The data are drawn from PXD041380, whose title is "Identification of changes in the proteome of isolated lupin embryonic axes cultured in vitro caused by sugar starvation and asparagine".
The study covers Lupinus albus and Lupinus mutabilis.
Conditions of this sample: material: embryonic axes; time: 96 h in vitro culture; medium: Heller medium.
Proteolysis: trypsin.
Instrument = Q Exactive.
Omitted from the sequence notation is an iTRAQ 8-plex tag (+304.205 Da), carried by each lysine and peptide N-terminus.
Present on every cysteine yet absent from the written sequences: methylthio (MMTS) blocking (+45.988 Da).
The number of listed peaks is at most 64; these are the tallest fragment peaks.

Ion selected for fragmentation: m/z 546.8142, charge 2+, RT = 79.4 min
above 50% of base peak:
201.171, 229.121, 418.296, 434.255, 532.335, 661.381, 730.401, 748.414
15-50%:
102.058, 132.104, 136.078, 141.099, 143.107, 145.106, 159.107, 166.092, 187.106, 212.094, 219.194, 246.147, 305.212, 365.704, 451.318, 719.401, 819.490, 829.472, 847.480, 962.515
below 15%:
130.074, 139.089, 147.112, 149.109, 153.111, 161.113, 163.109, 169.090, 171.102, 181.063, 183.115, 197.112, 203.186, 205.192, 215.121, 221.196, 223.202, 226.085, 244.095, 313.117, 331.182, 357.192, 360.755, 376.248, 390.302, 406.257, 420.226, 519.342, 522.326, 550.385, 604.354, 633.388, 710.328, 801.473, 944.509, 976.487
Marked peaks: 229.121 = y2-NH3; 246.147 = y2; 305.212 = intact tag; 390.302 = a1; 418.296 = b1; 532.335 = b2; 633.388 = a3; 661.381 = b3; 730.401 = b4-H2O; 748.414 = b4; 819.490 = a5; 829.472 = b5-H2O; 847.480 = b5
Leading candidate: LNESVNI 98%
PTMs: only the fixed ones
Mass error: +0.8 ppm
Explained intensity: 41%
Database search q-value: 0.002
Observed mass: 1091.614 Da
Stretches of unproven order: N6-I7